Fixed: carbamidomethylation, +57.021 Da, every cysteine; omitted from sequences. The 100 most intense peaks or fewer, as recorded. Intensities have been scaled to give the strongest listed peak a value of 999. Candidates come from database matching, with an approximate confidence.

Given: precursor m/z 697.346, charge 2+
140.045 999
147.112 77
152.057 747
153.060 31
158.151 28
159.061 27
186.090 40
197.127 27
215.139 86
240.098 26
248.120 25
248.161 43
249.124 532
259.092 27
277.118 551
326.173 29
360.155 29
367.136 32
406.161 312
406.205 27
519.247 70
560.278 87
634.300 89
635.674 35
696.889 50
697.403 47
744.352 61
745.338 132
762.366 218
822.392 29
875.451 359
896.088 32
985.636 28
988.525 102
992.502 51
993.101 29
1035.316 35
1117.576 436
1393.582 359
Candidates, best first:
* FEELIQQEETK (secure, 99%)
Chemical formula: C61H96N14O23; Calculated monoisotopic mass: 1392.6773 Da; Explained intensity: 51%; Protein: Spliceosome associated factor 3, U4/U6 recycling protein (sart-3, Q17430); Order taken from the database: F1-E2, Q7-E9
Labelled peaks: 147.112 [y1], 248.161 [y2], 249.124 [a2], 259.092 [int(EE)], 277.118 [b2], 406.161 [b3], 519.247 [b4], 634.300 [y5], 744.352 [y6-H2O], 745.338 [y6-NH3], 762.366 [y6], 875.451 [y7], 988.525 [y8], 1117.576 [y9]

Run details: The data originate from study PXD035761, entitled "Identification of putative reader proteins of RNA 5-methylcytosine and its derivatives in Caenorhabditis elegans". The material is from Caenorhabditis elegans. The sample: material: whole worm lysate, RNA bait pulldown; time: gravid adult; medium: NGM plates with E. coli HB101. The digest was prepared with trypsin. The peptides were measured on Q Exactive. Multiply charged fragments may be listed at their singly charged m/z, since the data were charge-deconvoluted.